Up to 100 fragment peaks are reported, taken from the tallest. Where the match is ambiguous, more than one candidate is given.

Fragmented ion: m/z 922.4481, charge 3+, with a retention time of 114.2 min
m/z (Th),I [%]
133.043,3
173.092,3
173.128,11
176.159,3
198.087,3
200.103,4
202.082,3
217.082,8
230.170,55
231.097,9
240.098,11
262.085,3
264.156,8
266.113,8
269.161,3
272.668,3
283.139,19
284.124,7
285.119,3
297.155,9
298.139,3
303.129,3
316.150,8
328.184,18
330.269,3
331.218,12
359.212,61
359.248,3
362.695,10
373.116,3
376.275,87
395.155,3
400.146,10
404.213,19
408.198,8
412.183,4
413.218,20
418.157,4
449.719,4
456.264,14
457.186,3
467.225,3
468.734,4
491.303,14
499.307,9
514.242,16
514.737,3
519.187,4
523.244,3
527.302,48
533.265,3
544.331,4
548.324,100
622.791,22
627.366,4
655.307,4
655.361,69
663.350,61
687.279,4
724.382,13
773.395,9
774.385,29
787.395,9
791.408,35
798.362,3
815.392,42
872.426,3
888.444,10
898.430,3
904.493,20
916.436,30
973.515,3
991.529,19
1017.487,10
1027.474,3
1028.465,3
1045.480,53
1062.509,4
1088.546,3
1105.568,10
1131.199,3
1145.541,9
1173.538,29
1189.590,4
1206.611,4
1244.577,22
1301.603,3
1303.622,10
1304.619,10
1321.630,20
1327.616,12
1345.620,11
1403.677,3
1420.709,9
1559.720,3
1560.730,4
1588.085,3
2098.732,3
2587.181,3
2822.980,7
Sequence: (tmt)-EPAQC(cam)TEQATVDTNSLQN(deam)GDK(tmt)
Confidence in the match: firm
Close rivals: nothing close
Molecular formula: C107[13C]8H187N29[15N]2O45S
Precursor error: -0.1 ppm
Explained intensity: 77%
Cleavages seen: 19 of 20
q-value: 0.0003
Source protein: Breast carcinoma-amplified sequence 1 (BCAS1, O75363)
Location: 521-541
Species: Homo sapiens
Matched peaks: 133.043 is imm. C(cam); 173.092 is internal AT; 200.103 is internal AQ; 202.082 is internal NS; 217.082 is internal DT; 230.170 is tag ion; 231.097 is internal TE; 262.085 is internal C(cam)T; 285.119 is internal TNS-H2O; 297.155 is internal PAQ; 298.139 is internal TVD-H2O; 303.129 is internal TNS; 316.150 is internal TVD; 331.218 is a(1)+; 359.212 is b(1)+; 359.248 is y(1)-NH3+; 376.275 is y(1)+; 418.157 is internal DTNS; 456.264 is b(2)+; 457.186 is internal PAQC(cam); 491.303 is y(2)+; 499.307 is a(3)+; 519.187 is internal QC(cam)TE; 527.302 is b(3)+; 548.324 is y(3)+; 627.366 is a(4)+; 655.361 is b(4)+; 663.350 is y(4)+; 687.279 is internal PAQC(cam)TE; 773.395 is y(5)-H2O+; 774.385 is y(5)-NH3+; 787.395 is a(5)+; 791.408 is y(5)+; 798.362 is b(5)-NH3+; 815.392 is b(5)+; 888.444 is a(6)+; 898.430 is b(6)-H2O+; 904.493 is y(6)+; 916.436 is b(6)+; 973.515 is y(7)-H2O+; 991.529 is y(7)+; 1017.487 is a(7)+; 1027.474 is b(7)-H2O+; 1045.480 is b(7)+; 1088.546 is y(8)-NH3+; 1105.568 is y(8)+; 1145.541 is a(8)+; 1173.538 is b(8)+; 1189.590 is y(9)-NH3+; 1206.611 is y(9)+; 1244.577 is b(9)+; 1303.622 is y(10)-H2O+; 1304.619 is y(10)-NH3+; 1327.616 is b(10)-H2O+; 1345.620 is b(10)+; 1403.677 is y(11)-NH3+; 1420.709 is y(11)+; 1559.720 is b(12)+; 1560.730 is b(12)+ iso1

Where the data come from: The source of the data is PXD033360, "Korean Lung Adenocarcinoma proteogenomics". In terms of species, the sample is from Homo sapiens. Recorded for this sample: material: lung tissue; clinical group: never-smoker lung adenocarcinoma without EGFR or ALK alteration; extract: tryptic peptides, high-pH reversed-phase fraction, global proteome; fraction: 2. Protease for the digest: trypsin. Spectra from Q Exactive, fragmentation method HCD.